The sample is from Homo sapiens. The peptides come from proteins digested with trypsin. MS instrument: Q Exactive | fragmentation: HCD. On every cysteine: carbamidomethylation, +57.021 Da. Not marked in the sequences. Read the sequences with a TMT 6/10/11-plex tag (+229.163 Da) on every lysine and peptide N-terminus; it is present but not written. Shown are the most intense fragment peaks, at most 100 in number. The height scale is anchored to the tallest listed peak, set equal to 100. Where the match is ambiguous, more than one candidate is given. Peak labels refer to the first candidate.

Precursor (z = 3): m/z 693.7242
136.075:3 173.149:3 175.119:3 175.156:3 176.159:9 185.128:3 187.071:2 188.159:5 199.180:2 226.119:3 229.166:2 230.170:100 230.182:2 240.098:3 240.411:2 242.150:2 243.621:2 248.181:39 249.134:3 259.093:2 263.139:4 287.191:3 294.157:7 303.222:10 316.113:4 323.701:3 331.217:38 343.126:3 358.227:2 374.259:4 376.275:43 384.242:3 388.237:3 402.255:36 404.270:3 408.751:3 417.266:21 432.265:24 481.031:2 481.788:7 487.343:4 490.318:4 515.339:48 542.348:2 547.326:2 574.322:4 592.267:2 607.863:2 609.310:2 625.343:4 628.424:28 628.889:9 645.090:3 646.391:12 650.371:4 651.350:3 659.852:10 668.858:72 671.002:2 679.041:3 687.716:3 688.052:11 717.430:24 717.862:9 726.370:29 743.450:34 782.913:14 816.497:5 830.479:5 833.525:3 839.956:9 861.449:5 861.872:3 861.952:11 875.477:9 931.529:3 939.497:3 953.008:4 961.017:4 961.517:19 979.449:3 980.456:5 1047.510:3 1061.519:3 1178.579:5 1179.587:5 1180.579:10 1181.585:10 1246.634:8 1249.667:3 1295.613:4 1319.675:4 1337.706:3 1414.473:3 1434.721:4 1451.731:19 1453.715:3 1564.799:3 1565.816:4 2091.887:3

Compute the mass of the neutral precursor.
It comes to 2078.151 Da, via (m/z − 1.00728) × 3.

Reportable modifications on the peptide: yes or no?
Yes. To be listed: deamidation on N5.

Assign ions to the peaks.
376.28,y1
833.53,y5
417.27,y5^2
481.79,y6^2
1249.67,y9
625.34,y9^2
668.86,y10^2
1451.73,y11
726.37,y11^2
782.91,y12^2
331.22,b1
402.26,b2
515.34,b3
628.42,b4
743.45,b5
830.48,b6
931.53,b7
1246.63,b10
646.39,y3-NH3
323.70,y3-NH3^2
717.43,y4-NH3
816.50,y5-NH3
408.75,y5-NH3^2
1319.68,y10-NH3
659.85,y10-H2O^2
1434.72,y11-NH3
717.86,y11-NH3^2
384.24,b2-H2O
303.22,a1
374.26,a2
487.34,a3
687.72,parent-H2O^3
688.05,parent-NH3^3
185.13,internal-AL
187.07,internal-GE
259.09,internal-EE
316.11,internal-GEE
230.17,tag ion

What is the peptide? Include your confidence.
#1 TALIN[+0.9840]STGEEVAMRK - almost certain, 99%

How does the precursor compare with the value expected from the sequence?
With a calculated m/z of 693.7222, the error comes to +2.9 ppm.